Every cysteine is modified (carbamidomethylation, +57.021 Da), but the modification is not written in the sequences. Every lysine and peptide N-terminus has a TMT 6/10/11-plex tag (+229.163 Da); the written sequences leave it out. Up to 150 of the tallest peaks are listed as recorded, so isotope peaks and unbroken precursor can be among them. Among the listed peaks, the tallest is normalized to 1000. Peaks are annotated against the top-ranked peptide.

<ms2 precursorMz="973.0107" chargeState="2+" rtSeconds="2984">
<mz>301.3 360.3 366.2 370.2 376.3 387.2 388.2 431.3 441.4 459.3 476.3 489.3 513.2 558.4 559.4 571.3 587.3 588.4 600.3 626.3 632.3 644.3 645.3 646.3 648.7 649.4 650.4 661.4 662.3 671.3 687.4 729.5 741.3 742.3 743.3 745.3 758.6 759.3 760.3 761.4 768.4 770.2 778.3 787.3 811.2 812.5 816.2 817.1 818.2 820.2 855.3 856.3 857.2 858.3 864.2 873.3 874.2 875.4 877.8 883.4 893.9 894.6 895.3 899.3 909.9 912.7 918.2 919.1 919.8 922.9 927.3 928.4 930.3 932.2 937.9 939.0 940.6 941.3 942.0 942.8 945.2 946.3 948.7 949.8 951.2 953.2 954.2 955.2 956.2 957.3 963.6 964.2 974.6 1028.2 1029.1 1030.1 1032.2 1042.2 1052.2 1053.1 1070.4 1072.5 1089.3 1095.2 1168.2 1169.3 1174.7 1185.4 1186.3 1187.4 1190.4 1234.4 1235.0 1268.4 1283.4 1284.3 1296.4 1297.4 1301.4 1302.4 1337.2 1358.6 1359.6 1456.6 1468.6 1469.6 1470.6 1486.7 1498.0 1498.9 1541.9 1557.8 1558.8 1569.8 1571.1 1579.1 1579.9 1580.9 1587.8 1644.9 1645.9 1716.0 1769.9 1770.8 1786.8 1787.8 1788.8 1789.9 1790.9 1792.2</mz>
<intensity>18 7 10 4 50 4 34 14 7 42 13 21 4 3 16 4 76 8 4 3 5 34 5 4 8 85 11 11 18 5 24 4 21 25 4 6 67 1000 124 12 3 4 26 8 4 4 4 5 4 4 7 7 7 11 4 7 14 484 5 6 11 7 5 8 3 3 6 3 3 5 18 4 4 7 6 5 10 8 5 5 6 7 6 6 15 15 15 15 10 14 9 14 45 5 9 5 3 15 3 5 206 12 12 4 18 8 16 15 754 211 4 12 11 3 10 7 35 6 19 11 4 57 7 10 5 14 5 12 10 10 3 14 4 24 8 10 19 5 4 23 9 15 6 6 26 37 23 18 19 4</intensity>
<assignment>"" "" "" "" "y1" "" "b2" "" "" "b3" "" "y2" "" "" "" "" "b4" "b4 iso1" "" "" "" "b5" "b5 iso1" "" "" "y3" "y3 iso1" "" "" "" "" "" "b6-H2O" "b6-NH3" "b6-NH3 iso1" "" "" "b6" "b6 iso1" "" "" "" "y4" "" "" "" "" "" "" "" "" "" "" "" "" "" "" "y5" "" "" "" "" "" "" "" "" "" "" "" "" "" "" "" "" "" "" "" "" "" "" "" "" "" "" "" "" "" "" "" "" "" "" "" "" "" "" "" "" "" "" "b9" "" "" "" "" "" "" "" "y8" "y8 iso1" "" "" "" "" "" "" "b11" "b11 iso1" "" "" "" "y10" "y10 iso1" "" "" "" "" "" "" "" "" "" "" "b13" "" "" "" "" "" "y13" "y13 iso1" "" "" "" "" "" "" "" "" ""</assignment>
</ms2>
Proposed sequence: ASAQGDPDVPECLK, probability 99%
Elemental formula: C77[13C]8H139N19[15N]2O28S
Calculated mass: 1944.0028 Da
Precursor mass error: +2.1 ppm
Matched intensity: 74%
Bond coverage: 11 of 13
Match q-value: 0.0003
From protein: E3 ubiquitin-protein ligase UBR4 (UBR4, Q5T4S7)
Residues: 768-781
Organism: Homo sapiens
Neutral mass: 1944.007 Da

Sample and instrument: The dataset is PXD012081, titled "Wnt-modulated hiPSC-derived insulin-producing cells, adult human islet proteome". Organism(s): Homo sapiens. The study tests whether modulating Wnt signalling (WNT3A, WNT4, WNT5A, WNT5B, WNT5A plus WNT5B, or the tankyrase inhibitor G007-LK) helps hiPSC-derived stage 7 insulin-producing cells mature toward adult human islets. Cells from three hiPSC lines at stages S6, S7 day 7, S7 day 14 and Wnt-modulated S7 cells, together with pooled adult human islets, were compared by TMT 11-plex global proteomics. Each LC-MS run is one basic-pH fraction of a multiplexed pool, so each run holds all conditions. Sample details: run type: fraction series; material: hiPSC-derived pancreatic endocrine cells and adult pancreatic islets (mixed in TMT pool); extract: basic pH reversed-phase peptide fraction. Proteins were cut into peptides with trypsin. Note that the data were acquired on Orbitrap Fusion with CID fragmentation. Fragments were measured at unit resolution, so match them within 0.5 m/z.